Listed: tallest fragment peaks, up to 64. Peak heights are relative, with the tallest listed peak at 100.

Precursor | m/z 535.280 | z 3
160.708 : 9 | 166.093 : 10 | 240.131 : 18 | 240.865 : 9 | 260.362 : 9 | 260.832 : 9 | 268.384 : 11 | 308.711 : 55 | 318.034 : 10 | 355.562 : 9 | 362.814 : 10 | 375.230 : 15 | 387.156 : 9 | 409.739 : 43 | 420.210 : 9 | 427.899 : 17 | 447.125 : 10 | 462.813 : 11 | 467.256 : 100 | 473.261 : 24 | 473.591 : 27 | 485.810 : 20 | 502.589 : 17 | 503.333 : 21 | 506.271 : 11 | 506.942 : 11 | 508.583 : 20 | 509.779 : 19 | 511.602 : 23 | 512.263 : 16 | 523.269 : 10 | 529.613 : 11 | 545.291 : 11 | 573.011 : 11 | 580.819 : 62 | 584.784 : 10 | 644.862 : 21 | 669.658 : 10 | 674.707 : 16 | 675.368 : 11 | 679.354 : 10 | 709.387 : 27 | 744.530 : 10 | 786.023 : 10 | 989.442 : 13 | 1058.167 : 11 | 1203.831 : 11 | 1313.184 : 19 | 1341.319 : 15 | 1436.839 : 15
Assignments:
| m/z | ion |
|---|---|
| 375.230 | y3 |
| 503.333 | y4 |
| 308.711 | y5^2 |
| 409.739 | y7^2 |
| 509.779 | y9^2 |
| 545.291 | y10^2 |
| 580.819 | y11^2 |
| 644.862 | y12^2 |
| 709.387 | y13^2 |
| 473.261 | y13^3 |
| 511.602 | y14^3 |
| 529.613 | precursor-17^3 |
| 473.591 | y13^3 M+1 |
Top hit: ADEKAAAESDLKRLS (very strong)
Modified residues: none
Chemical formula: C66H114N20O26
Bond coverage: 10 of 14
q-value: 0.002
Protein's organism: Homo sapiens
Observed mass: 1602.818 Da
Order taken from the database: A7-E8, S9-D10, R13-S15

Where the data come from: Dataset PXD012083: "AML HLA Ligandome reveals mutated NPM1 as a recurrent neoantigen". The sample under study is from Homo sapiens. Sample details: material: peripheral blood mononuclear cells; clinical group: acute myeloid leukemia; extract: HLA-bound peptides (immunoprecipitation). The peptides were analyzed without enzymatic digestion. Fragmented by CID.